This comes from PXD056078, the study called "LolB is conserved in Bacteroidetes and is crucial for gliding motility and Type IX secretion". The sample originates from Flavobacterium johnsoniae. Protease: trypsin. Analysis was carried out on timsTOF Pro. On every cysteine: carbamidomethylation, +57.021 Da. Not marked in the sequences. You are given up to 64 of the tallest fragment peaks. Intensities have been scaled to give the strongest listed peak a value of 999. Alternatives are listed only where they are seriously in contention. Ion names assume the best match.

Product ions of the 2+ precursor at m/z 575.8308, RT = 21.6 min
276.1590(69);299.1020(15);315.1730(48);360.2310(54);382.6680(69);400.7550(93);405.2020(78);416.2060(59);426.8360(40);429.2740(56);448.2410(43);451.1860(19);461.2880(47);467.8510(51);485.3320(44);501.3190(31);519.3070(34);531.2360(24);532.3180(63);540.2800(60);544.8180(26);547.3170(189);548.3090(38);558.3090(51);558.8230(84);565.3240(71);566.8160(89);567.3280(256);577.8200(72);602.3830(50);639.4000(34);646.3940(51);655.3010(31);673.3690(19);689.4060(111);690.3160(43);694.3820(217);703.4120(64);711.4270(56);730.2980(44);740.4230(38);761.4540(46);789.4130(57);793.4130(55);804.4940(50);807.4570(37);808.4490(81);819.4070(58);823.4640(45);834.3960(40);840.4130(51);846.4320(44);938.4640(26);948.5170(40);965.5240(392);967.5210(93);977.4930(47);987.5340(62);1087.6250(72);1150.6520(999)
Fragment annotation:
- y2, 276.1590
- int. LFV, 360.2310
- y4, 448.2410
- y5, 547.3170
- p-H2O 2+, 566.8160
- y6, 694.3820
- b7, 703.4120
- y7, 807.4570
- y9-NH3, 948.5170
- y9, 965.5240
- b10-NH3, 987.5340
- p, 1150.6520
Proposed sequence: GKGTLFVTAEK - 99%
Calculated mass: 1149.6394 Da; Precursor mass error: +6.7 ppm; Matched intensity: 46%; Cleavages seen: 6 of 10; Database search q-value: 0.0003; Taxon: Flavobacterium johnsoniae; Observed mass: 1149.647 Da; Order not shown by the fragments: G1-K2, G3-T4, T8-A9, E10-K11